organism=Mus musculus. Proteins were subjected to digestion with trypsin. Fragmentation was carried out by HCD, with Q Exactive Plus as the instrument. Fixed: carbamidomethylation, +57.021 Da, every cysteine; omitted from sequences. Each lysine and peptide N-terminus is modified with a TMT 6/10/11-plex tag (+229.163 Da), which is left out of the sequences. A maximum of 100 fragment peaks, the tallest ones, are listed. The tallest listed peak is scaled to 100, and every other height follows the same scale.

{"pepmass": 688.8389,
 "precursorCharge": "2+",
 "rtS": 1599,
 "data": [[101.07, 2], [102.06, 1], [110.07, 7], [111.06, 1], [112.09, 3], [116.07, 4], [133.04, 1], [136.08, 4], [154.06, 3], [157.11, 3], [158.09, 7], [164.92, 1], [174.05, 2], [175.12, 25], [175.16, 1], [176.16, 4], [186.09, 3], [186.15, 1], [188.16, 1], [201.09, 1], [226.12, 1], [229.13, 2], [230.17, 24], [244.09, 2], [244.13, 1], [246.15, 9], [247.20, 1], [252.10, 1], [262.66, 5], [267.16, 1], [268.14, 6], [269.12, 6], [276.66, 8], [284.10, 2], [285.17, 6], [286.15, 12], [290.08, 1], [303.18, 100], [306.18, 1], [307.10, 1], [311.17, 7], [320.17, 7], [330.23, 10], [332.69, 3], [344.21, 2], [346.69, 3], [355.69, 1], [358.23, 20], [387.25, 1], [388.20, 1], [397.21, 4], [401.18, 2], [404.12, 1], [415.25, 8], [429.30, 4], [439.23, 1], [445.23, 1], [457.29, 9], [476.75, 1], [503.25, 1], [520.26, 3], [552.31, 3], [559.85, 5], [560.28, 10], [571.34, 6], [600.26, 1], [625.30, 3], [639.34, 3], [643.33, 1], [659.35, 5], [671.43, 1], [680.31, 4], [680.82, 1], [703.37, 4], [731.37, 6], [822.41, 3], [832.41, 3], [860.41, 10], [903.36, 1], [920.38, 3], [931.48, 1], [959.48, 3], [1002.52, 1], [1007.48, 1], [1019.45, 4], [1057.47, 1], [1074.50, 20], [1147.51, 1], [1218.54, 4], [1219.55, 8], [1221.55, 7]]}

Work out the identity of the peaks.
  303.18 y2
  175.12 y1
  230.17 tag ion
  358.23 b1
  1074.50 b7
  286.15 y2-NH3
  330.23 a1
  860.41 b5
  457.29 b2
  158.09 y1-NH3
  285.17 y2-H2O
  571.34 b3
  731.37 b4
  703.37 a4
  1019.45 y8
  429.30 a2
  832.41 a5
  157.11 y1-H2O
  112.09 Imm-R-NH3
  920.38 y7
  959.48 b6
  244.09 internal DQ
  101.07 Imm-Q
  401.18 y3-NH3
  133.04 Imm-C(cam)
  290.08 internal CE
  1057.47 b7-NH3
  404.12 internal NCE
  102.06 Imm-E
  903.36 y7-NH3
  931.48 a6

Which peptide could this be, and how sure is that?
QVNCEVDQR
Match probability: 99%
Alternative assignments: none close

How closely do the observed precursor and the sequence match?
Theoretical m/z 688.8431; mass error -6.1 ppm.